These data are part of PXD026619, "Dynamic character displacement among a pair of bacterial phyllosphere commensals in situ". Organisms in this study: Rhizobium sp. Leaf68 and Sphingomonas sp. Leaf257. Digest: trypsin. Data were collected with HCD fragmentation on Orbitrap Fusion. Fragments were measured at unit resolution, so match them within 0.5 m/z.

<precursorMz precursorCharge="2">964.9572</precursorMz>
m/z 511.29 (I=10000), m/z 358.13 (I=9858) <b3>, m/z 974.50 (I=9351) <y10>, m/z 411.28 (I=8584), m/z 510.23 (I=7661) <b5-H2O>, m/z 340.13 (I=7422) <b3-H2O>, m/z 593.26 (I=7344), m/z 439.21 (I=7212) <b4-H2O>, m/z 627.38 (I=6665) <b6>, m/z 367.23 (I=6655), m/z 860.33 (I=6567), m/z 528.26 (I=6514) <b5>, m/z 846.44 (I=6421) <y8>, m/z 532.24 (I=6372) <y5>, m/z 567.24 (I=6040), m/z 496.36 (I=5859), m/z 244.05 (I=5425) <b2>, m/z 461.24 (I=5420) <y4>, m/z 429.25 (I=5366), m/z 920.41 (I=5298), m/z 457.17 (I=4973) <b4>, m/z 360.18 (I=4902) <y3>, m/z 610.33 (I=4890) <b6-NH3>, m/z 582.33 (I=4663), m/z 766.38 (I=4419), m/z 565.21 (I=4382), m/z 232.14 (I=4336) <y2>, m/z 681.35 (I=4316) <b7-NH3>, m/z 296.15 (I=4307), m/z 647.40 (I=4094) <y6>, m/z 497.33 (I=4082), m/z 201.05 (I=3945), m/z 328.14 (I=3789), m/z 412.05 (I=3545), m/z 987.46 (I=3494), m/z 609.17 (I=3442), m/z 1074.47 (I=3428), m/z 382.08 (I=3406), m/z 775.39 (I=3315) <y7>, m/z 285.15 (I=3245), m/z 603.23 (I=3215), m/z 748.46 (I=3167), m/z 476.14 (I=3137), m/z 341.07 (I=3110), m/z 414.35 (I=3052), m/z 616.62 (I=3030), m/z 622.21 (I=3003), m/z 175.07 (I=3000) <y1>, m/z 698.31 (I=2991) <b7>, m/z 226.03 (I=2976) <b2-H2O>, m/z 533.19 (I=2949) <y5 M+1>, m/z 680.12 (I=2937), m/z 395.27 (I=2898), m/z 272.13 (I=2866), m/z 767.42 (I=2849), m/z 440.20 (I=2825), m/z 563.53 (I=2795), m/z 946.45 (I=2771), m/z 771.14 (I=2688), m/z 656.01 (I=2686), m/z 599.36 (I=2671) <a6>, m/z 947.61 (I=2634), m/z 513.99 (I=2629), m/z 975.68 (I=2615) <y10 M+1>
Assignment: ENNVAVAGAEGAAQDATQGR
Chance of being right: 0.99
PTMs: none
Molecular formula: C76H125N27O32
Bond coverage: 15 of 19
Protein: Small ribosomal subunit protein uS5 (rpsE, A0A147IT78)
Location: 4-23
Cleavage: one end was not made by the enzyme